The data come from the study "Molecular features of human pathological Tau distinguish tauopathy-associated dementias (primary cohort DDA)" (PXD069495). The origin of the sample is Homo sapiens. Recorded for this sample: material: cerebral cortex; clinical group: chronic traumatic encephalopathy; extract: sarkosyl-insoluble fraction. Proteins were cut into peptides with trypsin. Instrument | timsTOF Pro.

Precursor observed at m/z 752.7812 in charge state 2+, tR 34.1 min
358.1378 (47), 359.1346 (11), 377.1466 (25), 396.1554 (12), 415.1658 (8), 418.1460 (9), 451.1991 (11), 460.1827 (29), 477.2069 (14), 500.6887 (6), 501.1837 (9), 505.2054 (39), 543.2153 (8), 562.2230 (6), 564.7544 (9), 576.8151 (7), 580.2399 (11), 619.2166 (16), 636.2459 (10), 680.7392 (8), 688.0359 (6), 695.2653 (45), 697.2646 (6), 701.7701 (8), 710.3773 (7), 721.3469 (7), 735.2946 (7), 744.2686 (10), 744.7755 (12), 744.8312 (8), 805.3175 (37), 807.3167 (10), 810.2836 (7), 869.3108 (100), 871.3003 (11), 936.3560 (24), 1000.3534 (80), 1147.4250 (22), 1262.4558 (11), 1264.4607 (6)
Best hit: GANDFMC[+71.0371]DEM[+15.9949]ER 99%
Modifications: propionamide on C7 and oxidation on M10; Calculated monoisotopic mass: 1503.5429 Da
What each peak is: 358.14 = b4; 377.15 = internal NDF; 451.20 = y3; 477.21 = a5; 500.69 = y7^2; 505.21 = b5; 562.22 = y4-H2O; 580.24 = y4; 619.22 = b6-NH3; 636.25 = b6; 695.27 = y5; 744.27 = precursor-NH3^2; 744.78 = precursor-NH3^2 isotope; 805.32 = y6-CH4SO; 810.28 = b7; 869.31 = y6; 936.36 = y7-CH4SO; 1000.35 = y7; 1147.43 = y8; 1262.46 = y9